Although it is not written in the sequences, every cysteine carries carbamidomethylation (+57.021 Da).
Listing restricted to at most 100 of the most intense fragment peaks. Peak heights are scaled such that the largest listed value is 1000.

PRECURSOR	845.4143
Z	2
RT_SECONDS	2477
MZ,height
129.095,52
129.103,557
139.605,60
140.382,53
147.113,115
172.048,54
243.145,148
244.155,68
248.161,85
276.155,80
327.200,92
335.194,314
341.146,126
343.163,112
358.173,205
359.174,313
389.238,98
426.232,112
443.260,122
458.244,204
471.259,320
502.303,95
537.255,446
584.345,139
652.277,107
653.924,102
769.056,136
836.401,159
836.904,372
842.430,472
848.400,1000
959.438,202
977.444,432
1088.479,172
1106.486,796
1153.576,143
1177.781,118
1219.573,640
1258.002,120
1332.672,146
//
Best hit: KNDILEEPVDSDSTK 99%
PTMs: none; Precursor error: +2.1 ppm; Matched intensity: 81%; Bonds covered: 11 of 14; Measured neutral mass: 1688.814 Da; Residues whose order the peaks leave open: K1-N2, P8-V9, S11-D12
Peak labels:
848.400 → y8
1106.486 → y10
1219.573 → y11
129.103 → y1-H2O
842.430 → b7
537.255 → y5
977.444 → y9
836.904 → prec-NH3^2+
471.259 → b4
335.194 → y3
358.173 → b3
959.438 → y9-H2O
1088.479 → y10-H2O
836.401 → prec-H2O^2+
243.145 → b2
1332.672 → y12
1153.576 → b10
584.345 → b5
341.146 → b3-NH3
443.260 → a4
147.113 → y1
343.163 → int. NDI
652.277 → y6
248.161 → y2

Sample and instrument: The sample was obtained from Homo sapiens. Conditions of this sample: treatment: SP1 motif DNA; method: label-free; reduction/alkylation: TCEP and MMTS. Digestion of the proteins employed trypsin. The spectra were recorded with HCD fragmentation.